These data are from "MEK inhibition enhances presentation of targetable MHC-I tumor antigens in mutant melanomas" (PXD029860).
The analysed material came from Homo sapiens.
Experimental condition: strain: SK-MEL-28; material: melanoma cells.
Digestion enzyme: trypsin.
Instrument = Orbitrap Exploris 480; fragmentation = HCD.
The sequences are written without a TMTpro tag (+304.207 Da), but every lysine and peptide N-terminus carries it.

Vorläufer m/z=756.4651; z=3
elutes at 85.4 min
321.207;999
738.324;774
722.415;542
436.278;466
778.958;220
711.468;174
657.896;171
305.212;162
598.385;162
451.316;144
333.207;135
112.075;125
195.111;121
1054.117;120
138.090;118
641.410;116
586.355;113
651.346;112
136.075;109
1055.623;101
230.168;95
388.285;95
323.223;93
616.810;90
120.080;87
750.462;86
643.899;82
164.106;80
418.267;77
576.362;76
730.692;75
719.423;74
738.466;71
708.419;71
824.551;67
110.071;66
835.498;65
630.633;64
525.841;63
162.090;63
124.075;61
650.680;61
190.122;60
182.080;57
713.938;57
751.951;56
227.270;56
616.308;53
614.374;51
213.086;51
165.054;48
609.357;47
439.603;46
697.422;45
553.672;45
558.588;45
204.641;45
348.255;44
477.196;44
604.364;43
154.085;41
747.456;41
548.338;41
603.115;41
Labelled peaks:
451.316: y1
598.385: y2
711.468: y3
824.551: y4
609.357: y7^2
525.841: b4^2
576.362: b5^2
657.896: b6^2
722.415: b7^2
778.958: b8^2
835.498: b9^2
750.462: precursor-18^3
120.080: imm(F)
136.075: imm(Y)
305.212: cleaved tag
Sequences that fit:
* KALETYEIIFK [0.99]
Modified residues: only the fixed ones
Precursor mass error: -1.0 ppm
Backbone bonds with an ion: 7 of 10
Neutral mass: 2266.373 Da
Stretches of unproven order: K1-E4